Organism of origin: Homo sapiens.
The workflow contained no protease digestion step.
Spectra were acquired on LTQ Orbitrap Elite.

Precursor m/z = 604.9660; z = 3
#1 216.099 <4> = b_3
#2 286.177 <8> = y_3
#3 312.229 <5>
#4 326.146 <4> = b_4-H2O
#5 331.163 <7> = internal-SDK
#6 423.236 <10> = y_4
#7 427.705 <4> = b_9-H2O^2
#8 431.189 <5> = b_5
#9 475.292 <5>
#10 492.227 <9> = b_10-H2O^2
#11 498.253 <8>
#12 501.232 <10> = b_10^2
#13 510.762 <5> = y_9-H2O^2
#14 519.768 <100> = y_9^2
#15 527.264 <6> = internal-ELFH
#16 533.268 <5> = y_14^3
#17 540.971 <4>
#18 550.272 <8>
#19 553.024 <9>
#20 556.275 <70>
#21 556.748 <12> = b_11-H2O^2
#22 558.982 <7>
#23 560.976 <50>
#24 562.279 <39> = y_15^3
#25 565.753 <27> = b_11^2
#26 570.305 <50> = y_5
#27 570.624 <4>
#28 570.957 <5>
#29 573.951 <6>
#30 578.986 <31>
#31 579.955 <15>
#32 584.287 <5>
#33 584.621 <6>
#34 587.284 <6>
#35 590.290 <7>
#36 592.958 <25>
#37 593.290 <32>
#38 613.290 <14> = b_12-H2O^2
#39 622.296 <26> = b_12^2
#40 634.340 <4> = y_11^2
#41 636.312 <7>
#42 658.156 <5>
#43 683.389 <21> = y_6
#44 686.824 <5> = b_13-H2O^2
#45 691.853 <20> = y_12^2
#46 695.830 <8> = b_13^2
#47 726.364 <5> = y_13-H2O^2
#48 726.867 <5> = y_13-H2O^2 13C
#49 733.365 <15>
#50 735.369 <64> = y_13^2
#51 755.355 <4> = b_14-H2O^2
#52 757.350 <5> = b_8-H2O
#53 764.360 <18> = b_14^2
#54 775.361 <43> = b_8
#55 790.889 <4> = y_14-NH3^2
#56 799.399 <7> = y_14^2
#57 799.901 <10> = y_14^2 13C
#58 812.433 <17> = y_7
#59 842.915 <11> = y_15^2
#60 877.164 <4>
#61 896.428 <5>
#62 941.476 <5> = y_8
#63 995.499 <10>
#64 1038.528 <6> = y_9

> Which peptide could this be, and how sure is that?
1) GASQSDKTPEELFHPLG [secure, 99%]